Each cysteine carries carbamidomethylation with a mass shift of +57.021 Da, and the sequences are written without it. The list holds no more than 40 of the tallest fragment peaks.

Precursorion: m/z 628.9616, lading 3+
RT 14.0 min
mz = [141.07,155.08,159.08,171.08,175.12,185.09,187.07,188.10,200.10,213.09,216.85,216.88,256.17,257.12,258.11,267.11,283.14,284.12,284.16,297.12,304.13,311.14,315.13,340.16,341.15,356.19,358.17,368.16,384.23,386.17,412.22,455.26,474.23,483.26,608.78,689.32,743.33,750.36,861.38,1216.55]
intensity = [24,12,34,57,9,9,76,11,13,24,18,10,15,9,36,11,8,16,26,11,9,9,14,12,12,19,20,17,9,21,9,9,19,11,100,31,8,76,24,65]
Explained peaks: 175.12 (y1 +R), 474.23 (y4 +P(+15.99)GE), 689.32 (y7 +SGA), 861.38 (y9 +GD), 1216.55 (y13), 608.78 (y13++), 750.36 (y16++ +P(+15.99)GI), 187.07 (b2 +GE), 258.11 (b3 +A), 315.13 (b4 +G), 386.17 (b5 +A), 297.12 (b4-H2O), 368.16 (b5-H2O), 159.08 (a2), 358.17 (a5), 171.08 (int P(+15.99)G), 185.09 (int AP(+15.99)), 200.10 (int AGA), 284.16 (int P(+15.99)GI), 356.19 (int P(+15.99)GGK)
Peptide call: GEAGAP(+15.99)GIP(+15.99)GGKGDSGAP(+15.99)GER (low, 40%); or something else (low, 60%)
Measured neutral mass: 1883.863 Da

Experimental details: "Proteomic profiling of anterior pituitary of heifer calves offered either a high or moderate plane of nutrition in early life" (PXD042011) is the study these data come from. Sample source (organism): Bos taurus. The sample: material: anterior pituitary; time: 21 weeks of age. Proteins were cut into peptides with trypsin. Precursors were fragmented using HCD; instrument: Q Exactive HF.